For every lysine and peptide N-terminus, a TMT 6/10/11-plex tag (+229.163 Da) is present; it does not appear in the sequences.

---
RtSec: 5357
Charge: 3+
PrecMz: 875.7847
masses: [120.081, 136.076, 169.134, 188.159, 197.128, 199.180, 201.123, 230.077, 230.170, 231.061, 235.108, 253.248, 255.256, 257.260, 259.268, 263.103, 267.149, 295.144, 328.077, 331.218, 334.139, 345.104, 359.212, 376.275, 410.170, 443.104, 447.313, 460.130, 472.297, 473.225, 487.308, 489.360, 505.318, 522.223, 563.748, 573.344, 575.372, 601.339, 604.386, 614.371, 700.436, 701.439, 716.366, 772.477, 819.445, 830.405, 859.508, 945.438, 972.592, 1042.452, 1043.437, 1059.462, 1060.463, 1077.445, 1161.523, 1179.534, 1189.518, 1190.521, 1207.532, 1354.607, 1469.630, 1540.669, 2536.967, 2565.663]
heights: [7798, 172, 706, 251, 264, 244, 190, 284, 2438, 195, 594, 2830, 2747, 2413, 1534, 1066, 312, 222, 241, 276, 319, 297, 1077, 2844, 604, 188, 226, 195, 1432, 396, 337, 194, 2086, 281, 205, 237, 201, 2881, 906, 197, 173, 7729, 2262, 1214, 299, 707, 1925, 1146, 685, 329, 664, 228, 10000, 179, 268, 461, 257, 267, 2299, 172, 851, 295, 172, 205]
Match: ELEDNDDFFDALISAPVEK
Assignment confidence: 0.99
Molecular formula: C112[13C]8H183N23[15N]2O40
Calculated monoisotopic mass: 2624.3263 Da
Precursor error: +2.3 ppm
Matched intensity: 81%
Bonds covered: 18 of 18
Organism: Pisum sativum
Observed mass: 2624.332 Da
Stretches of unproven order: none
Marked peaks:
1060.463  b7
120.081  imm F
701.439  y4
601.339  b3
376.275  y1
230.170  whole tag
1207.532  b8
716.366  b4
505.318  y2
859.508  y6
472.297  b2
772.477  y5
945.438  b6
359.212  b1
263.103  DF internal
604.386  y3
1469.630  b10
830.405  b5
169.134  PV-CO internal
972.592  y7
1043.437  b7-NH3
410.170  DFF internal
235.108  DF-CO internal
1179.534  a8
487.308  y2-H2O
1042.452  b7-H2O
334.139  FDA internal
267.149  FF-CO internal
345.104  DND internal
1540.669  b11
230.077  DN internal
331.218  a1
1190.521  b8-H2O isotope
197.128  PV internal
1189.518  b8-H2O
573.344  a3
295.144  FF internal
231.061  DD internal
460.130  DNDD internal
201.123  IS internal
1354.607  b9

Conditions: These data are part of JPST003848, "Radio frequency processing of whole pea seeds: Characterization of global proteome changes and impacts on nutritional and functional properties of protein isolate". Organism(s): Lathyrus oleraceus subsp. oleraceus. Sample conditions: material: seed protein isolate. Proteins were cut into peptides with trypsin. Spectrometer: Q Exactive.